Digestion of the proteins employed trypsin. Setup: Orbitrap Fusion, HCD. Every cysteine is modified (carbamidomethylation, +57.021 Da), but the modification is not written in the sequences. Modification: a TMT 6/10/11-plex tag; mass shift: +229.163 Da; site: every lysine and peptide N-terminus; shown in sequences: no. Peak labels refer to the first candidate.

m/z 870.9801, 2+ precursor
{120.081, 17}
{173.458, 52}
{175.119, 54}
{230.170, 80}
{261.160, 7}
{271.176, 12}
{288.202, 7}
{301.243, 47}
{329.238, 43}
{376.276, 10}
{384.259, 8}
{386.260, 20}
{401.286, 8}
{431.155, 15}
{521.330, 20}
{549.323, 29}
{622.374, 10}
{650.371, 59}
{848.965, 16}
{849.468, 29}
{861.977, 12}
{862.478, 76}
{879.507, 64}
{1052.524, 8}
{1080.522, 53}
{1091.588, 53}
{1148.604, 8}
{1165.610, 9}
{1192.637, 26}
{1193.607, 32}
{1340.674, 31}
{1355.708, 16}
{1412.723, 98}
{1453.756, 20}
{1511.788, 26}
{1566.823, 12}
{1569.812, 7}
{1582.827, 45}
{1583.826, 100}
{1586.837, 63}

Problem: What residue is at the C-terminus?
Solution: That is arginine (R).

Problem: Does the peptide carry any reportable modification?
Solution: Reportable modification: yes; dioxidation on W7.

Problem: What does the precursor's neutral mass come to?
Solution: 1739.946 Da, the result of (m/z minus 1.00728) times 2.

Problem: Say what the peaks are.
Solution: 175.119 y1 | 288.202 y2 | 401.286 y3 | 879.507 y6 | 1091.588 y8 | 1192.637 y9 | 1355.708 y10 | 1412.723 y11 | 329.238 b1 | 386.260 b2 | 549.323 b3 | 650.371 b4 | 1080.522 b7 | 1193.607 b8 | 1340.674 b9 | 1453.756 b10 | 271.176 y2-NH3 | 384.259 y3-NH3 | 301.243 a1 | 521.330 a3 | 622.374 a4 | 1052.524 a7 | 1165.610 a8 | 861.977 precursor-H2O²⁺ | 261.160 internal-IF | 431.155 internal-PDW(+31.99) | 120.081 Imm-F | 230.170 whole tag

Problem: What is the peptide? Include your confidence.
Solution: VGYTPDW(+31.99)IFLLR [90%]

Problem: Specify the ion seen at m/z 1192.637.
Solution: m/z 1192.637 corresponds to y9, i.e. the last 9 residues (TPDWIFLLR), charge 1+.

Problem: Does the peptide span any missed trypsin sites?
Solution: Missed sites: 0.

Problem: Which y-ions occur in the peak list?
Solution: y1, y2, y3, y6, y8, y9, y10 and y11.

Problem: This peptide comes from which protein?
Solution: Clathrin heavy chain 2 (CLTCL1, P53675), residues 508 to 519; number of other genes with the same peptide: 1.